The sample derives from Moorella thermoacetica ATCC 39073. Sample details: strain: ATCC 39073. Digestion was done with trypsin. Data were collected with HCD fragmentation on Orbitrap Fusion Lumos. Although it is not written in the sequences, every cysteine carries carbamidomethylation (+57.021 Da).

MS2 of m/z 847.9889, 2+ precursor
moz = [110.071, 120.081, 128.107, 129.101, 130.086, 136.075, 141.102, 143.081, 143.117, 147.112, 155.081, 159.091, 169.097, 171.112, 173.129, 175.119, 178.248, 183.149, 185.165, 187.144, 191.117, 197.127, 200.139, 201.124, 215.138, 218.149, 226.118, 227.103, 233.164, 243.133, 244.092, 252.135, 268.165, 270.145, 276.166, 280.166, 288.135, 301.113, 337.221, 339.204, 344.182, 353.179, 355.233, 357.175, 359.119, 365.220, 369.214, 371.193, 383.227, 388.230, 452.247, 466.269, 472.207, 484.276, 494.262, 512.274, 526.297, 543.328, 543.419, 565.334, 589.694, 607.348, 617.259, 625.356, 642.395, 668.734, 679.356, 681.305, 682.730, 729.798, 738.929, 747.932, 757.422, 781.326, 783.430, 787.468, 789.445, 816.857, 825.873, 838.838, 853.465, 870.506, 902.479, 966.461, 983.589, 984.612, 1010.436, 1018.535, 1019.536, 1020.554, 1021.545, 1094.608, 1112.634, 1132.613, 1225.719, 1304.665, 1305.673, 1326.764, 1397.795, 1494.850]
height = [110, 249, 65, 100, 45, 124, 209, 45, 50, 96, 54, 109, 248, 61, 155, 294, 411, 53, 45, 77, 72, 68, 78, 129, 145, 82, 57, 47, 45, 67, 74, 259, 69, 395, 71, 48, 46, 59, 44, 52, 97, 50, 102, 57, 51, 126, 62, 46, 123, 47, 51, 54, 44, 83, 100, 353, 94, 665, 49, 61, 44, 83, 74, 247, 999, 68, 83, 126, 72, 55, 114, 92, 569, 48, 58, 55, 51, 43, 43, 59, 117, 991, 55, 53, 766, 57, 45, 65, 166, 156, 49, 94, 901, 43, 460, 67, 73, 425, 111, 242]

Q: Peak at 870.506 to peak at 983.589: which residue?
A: Gap 113.083: leucine or isoleucine (L/I), residue mass 113.084.

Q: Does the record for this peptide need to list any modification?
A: None.

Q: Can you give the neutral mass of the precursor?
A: The expression (m/z − 1.00728) × 2 evaluates to 1693.963 Da.

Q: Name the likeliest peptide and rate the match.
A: VTPATLEIIDVPGLTR [0.99]

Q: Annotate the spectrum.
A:
  175.119 y1
  276.166 y2
  543.328 y5
  642.395 y6
  757.422 y7
  870.506 y8
  983.589 y9
  1112.634 y10
  1225.719 y11
  1326.764 y12
  1397.795 y13
  1494.850 y14
  747.932 y14^2
  201.124 b2
  369.214 b4
  526.297 y5-NH3
  738.929 y14-H2O^2
  789.445 y15-H2O^2
  280.166 b3-H2O
  452.247 b5-H2O
  565.334 b6-H2O
  173.129 a2
  141.102 int PA-CO
  143.117 int GL-CO
  155.081 int PG
  169.097 int PA
  171.112 int GL
  187.144 int TL-CO
  197.127 int VP
  215.138 int TL
  243.133 int LE
  252.135 int TPA-H2O
  268.165 int PGL
  270.145 int TPA
  344.182 int TLE
  371.193 int TPAT
  383.227 int PATL
  512.274 int PATLE
  625.356 int PATLEI

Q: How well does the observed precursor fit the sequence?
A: The calculated m/z comes out at 847.9880, for an error of +1.1 ppm.

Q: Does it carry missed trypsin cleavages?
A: Missed sites: 0.

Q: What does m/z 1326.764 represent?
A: m/z 1326.764 corresponds to y12, i.e. the last 12 residues (TLEIIDVPGLTR), charge 1+.

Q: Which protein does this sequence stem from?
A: Ribosome-binding ATPase YchF (ychF, Q2RFN0), residues 62 to 77 (shared; other genes: 1).